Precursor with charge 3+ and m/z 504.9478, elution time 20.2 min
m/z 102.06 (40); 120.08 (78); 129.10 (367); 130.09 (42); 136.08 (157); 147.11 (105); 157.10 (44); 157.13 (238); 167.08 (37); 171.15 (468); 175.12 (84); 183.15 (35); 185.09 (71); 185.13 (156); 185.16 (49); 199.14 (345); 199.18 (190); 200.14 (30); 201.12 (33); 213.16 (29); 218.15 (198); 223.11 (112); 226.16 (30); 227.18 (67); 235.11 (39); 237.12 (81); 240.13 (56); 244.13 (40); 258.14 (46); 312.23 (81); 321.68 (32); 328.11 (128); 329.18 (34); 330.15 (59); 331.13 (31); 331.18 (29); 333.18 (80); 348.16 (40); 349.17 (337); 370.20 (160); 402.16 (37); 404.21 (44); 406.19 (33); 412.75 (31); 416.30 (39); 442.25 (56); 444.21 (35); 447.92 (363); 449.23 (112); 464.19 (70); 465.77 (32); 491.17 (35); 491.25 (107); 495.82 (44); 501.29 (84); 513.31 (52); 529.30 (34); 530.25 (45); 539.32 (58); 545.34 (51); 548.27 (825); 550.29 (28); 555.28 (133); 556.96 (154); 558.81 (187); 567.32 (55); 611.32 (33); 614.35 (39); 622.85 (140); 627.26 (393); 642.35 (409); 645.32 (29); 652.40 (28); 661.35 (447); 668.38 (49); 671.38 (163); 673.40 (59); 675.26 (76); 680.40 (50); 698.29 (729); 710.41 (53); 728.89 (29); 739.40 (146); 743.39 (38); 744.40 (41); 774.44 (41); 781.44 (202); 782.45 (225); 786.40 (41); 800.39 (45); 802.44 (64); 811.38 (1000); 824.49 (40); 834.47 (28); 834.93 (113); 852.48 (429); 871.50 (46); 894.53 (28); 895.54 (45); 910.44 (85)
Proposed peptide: LSPSGPVTITINGEK (likely, 75%); or LSPSGPVTIITNGEK (long shot, 15%)
These differ by one swap of neighbours.
Observed mass: 1511.822 Da
Matched peaks (best match):
102.06 imm E
129.10 y(1)-H2O+
130.09 y(1)-NH3+
147.11 y(1)+
201.12 b(2)+
258.14 y(2)-H2O+
331.18 y(6)++
333.18 y(3)+
661.35 y(6)+
739.40 b(8)+
774.44 y(7)+
824.49 a(9)+
834.47 b(9)-H2O+
852.48 b(9)+

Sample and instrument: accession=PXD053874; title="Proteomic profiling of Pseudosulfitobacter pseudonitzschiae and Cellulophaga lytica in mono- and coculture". Species listed for the study: Cellulophaga lytica and Pseudosulfitobacter pseudonitzschiae. Experimental condition: material: cells from agar colonies; medium: RMAR agar (1.2% agar). Protease: trypsin. MS2 spectra: HCD, acquired on Orbitrap Exploris 480.